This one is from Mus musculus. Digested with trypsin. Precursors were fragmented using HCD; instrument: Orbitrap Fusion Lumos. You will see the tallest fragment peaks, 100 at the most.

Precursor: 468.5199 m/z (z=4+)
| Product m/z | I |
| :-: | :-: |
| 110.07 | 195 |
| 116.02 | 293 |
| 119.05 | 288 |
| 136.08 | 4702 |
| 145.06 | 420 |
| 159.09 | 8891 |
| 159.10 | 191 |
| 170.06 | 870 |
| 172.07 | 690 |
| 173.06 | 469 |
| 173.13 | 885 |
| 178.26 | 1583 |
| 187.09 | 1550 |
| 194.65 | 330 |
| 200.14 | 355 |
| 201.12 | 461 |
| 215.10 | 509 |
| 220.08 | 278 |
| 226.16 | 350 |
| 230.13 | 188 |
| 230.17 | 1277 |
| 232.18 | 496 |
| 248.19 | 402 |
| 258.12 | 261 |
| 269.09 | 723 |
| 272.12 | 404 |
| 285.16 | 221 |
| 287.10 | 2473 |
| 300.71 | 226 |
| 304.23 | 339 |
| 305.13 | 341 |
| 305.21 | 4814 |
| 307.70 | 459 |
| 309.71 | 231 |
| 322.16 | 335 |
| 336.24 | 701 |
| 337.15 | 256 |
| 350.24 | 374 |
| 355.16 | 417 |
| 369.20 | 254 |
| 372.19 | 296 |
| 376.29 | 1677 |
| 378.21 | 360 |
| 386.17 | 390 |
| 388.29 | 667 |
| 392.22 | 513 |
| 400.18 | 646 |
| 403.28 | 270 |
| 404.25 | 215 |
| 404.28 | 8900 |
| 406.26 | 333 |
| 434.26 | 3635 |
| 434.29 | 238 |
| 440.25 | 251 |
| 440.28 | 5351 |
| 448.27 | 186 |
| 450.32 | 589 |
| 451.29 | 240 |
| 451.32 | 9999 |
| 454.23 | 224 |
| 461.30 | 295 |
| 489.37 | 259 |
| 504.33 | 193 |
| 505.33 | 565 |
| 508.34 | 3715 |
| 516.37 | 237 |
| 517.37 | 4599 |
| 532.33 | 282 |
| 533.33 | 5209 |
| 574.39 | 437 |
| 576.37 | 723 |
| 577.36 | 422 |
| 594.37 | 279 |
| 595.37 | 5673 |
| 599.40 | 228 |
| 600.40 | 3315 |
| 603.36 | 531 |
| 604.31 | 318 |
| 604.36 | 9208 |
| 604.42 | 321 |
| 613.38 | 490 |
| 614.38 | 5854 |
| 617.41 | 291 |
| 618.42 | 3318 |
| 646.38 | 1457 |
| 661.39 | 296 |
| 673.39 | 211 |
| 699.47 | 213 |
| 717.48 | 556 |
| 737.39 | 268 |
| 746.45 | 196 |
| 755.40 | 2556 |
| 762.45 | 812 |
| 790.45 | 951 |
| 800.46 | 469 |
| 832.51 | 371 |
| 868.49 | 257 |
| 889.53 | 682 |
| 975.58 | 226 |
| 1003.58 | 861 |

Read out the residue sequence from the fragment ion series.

Precursor: m/z 468.5199; charge: 4+; neutral mass: 1870.050 Da.

y ions, from the C-terminus, starting at water plus a proton (19.018):
y1 451.32: +432.30 = K(+304.21)
y2 508.34: +57.02 = G
y3 595.37: +87.03 = S
y4 755.40: +160.03 = C(+57.02)
y5 868.49: +113.09 = L/I
Delta (MH+ - last y): 1002.57 = residues not identified by this step

b-ion ladder, read starting at the N-terminus, from a single proton (1.007):
b1 404.28: +403.27 = V with the terminal +304.21
b2 517.37: +113.09 = L/I
b3 618.42: +101.05 = T
b4 717.48: +99.06 = V
b5 832.51: +115.03 = D
b6 889.53: +57.02 = G
b7 1003.58: +114.05 = N

The matched peptide reads (tmtpro)-VITVDGNIC(cam)SGK(tmtpro) and has a calculated mass of 1870.048 Da. Telling L from I takes more than these masses.

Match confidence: 99%
Interpreted peaks: 226.16 [y1++]; 272.12 [internal VDG]; 285.16 [internal GNI]; 287.10 [internal DGN]; 305.21 [whole tag]; 369.20 [y4-H2O++]; 376.29 [a1+]; 378.21 [y4++]; 386.17 [internal VDGN]; 400.18 [internal DGNI]; 404.28 [b1+]; 434.29 [y1-NH3+]; 451.32 [y1+]; 489.37 [a2+]; 508.34 [y2+]; 517.37 [b2+]; 577.36 [y3-H2O+]; 595.37 [y3+]; 600.40 [b3-H2O+]; 618.42 [b3+]; 699.47 [b4-H2O+]; 717.48 [b4+]; 737.39 [y4-H2O+]; 755.40 [y4+]; 832.51 [b5+]; 868.49 [y5+]; 889.53 [b6+]; 975.58 [a7+]; 1003.58 [b7+]